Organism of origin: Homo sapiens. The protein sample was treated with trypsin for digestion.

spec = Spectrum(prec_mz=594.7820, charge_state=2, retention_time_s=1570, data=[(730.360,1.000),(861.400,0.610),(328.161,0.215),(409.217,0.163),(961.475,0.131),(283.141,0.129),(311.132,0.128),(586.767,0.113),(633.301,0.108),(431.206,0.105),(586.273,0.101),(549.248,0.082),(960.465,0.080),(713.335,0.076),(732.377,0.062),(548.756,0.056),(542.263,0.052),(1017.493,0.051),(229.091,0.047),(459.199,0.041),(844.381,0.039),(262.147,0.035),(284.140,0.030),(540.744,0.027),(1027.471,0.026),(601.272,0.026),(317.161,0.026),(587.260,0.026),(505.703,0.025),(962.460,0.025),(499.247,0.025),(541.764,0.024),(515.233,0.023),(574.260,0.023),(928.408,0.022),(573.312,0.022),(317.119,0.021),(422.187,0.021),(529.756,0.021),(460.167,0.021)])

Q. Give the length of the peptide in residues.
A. 10 residues long.

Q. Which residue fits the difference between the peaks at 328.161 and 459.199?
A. The gap comes to 131.038. The residue that fits is methionine (M), residue mass 131.040.

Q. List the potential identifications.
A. [+57.0215]-NGVMPSHFSR, 85%

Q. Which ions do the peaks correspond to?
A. 730.360 y6, 861.400 y7, 328.161 b3, 409.217 y3, 311.132 b3-NH3, 633.301 y5, 431.206 y7++, 586.273 p-NH3++, 960.465 y8, 713.335 y6-NH3, 1017.493 y9, 229.091 b2, 459.199 b4, 844.381 y7-NH3, 262.147 y2, 317.161 y5++

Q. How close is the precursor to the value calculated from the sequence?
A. Calculation gives m/z 594.7826, hence an error of -0.9 ppm.

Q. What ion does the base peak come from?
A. For m/z 730.360, the assignment is y6: the last 6 residues (PSHFSR), charge 1+.